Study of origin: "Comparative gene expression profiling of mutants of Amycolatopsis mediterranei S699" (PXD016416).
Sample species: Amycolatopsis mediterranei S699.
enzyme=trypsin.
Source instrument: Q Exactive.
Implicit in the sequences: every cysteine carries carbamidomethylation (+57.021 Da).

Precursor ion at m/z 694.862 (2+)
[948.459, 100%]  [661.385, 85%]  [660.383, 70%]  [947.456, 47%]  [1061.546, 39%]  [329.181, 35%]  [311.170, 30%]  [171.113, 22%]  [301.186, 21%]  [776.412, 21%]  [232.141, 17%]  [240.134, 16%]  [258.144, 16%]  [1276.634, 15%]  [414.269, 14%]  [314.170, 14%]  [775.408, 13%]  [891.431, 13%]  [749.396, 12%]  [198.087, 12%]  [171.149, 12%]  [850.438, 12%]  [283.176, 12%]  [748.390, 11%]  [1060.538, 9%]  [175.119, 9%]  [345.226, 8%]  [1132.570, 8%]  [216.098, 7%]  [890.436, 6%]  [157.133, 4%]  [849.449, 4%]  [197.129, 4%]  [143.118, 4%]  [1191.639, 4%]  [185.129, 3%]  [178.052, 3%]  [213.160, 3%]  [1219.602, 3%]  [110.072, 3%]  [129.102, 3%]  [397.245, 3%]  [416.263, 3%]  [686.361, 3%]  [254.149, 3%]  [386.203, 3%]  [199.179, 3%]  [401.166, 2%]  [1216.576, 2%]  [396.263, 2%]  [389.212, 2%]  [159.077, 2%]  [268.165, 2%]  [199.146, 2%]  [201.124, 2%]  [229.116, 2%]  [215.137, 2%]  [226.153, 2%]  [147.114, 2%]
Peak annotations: 175.119: y1; 232.141: y2; 345.226: y3; 416.263: y4; 660.383: y6; 775.408: y7; 890.436: y8; 947.456: y9; 1060.538: y10; 171.113: b2; 258.144: b3; 329.181: b4; 240.134: b3-H2O; 311.170: b4-H2O; 143.118: a2; 301.186: a4; 198.087: int. GSA-H2O; 216.098: int. GSA; 401.166: int. IGDD
Suggested sequence: IGSAIGDDPFALGR
Confidence in the match: 0.99
Modifications: none; Explained intensity: 44%; Source protein: phosphoserine phosphatase (RAM_39705, A0A9R0UD34); Position in protein: 79-92; Taxon: Amycolatopsis mediterranei; Precursor neutral mass: 1387.709 Da; Order not shown by the fragments: I1-G2, P9-F10